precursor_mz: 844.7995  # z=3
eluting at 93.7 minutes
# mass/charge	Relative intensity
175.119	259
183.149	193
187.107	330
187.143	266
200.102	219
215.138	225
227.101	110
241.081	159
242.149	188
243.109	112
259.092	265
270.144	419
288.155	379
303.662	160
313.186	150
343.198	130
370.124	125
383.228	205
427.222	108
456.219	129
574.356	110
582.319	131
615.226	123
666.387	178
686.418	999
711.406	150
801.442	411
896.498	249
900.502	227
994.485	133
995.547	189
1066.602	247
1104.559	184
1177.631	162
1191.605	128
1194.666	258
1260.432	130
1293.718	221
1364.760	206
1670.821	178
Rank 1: SVTLQAIAAQNAAVQAVNAHSNILK
Confidence: strong
Intensity explained: 52%; Protein: MICOS complex subunit MIC60 (IMMT, Q16891); Measured neutral mass: 2531.377 Da; Specificity: one end was not made by the enzyme; Stretches of unproven order: S1-V2, L4-A12, N18-A19, S21-N22, I23-K25
Assignments: 187.11 b2; 187.14 y3(2+); 200.10 internal QA; 215.14 internal TL; 242.15 internal LQ; 243.11 internal QN; 270.14 b3-H2O; 288.16 b3; 313.19 internal LQA; 343.20 internal TLQ; 383.23 b4-H2O; 574.36 y5; 582.32 b6-H2O; 711.41 y6; 896.50 y8; 995.55 y9; 1066.60 y10; 1177.63 y11-NH3; 1194.67 y11; 1293.72 y12; 1364.76 y13

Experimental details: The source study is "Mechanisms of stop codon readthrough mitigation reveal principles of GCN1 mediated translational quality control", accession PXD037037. Organisms in this study: Caenorhabditis elegans and Homo sapiens. The peptides come from proteins digested with trypsin. The instrument was Q Exactive HF, and the fragmentation method was HCD.